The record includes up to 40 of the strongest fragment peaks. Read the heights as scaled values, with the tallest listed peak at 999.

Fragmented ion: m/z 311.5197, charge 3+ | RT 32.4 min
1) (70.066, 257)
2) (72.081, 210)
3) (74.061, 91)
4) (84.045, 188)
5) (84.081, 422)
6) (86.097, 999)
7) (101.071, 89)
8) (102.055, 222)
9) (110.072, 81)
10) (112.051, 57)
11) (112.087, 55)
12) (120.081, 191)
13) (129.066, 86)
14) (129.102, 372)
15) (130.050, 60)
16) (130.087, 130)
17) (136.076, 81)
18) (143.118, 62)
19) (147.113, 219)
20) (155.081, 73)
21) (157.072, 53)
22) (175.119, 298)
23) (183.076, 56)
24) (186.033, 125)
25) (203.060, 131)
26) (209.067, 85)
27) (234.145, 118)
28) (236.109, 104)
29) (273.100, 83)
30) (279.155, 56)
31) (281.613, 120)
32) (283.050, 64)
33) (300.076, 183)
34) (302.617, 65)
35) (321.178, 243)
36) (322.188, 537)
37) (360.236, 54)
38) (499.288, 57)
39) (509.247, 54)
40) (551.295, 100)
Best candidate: KLQELSSK (good)
Mods: none
Elemental formula: C40H73N11O14
Precursor error: +3.7 ppm
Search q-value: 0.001
Taxon: Homo sapiens
Precursor neutral mass: 931.537 Da
Fragment annotation:
- 74.061: y1^2
- 84.045: immonium E-H2O
- 84.081: immonium K-NH3
- 86.097: immonium L/I
- 101.071: immonium Q
- 102.055: immonium E
- 129.102: y1-H2O
- 130.087: y1-NH3
- 147.113: y1
- 234.145: y2
- 321.178: y3
- 499.288: b4

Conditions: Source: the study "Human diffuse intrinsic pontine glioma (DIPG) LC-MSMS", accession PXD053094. Sample: Homo sapiens. Experimental condition: material: anti-Flag immunoprecipitate from whole-cell lysate; extract: Flag affinity pull-down, SDS-PAGE gel bands. The protease here was trypsin. Recorded with HCD fragmentation (instrument: Q Exactive HF).